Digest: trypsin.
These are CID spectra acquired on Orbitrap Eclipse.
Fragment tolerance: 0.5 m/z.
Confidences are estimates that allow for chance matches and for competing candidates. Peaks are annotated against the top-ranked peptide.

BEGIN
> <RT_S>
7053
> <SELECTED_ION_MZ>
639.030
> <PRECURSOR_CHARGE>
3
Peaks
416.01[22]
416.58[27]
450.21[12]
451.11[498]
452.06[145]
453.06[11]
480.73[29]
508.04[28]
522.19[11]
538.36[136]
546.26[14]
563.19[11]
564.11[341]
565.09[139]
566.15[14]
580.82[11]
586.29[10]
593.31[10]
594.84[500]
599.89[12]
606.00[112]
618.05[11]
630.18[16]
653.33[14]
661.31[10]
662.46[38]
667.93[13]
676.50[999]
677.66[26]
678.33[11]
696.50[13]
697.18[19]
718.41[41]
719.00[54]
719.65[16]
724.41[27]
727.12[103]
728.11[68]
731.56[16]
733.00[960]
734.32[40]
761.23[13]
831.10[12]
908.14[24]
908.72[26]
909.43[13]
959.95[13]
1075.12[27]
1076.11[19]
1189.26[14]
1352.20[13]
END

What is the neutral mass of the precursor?
Subtract 1.00728 from the m/z and multiply the result by 3: 1914.068 Da.

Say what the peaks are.
676.50 is b10²⁺; 733.00 is b11²⁺; 594.84 is b9²⁺; 451.11 is y1; 564.11 is y2; 452.06 is y1 iso1; 565.09 is y2 iso1; 538.36 is b8²⁺; 727.12 is y3; 480.73 is b7²⁺; 1075.12 is b8; 416.01 is b6²⁺; 1076.11 is b8 iso1

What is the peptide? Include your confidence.
(tmtpro)-GQGANVEDLYIK(tmtpro)
Probability: 99%
Other contenders: n/a

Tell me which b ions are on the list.
b6, b7, b8, b9, b10 and b11.

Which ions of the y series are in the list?
y1, y2 and y3.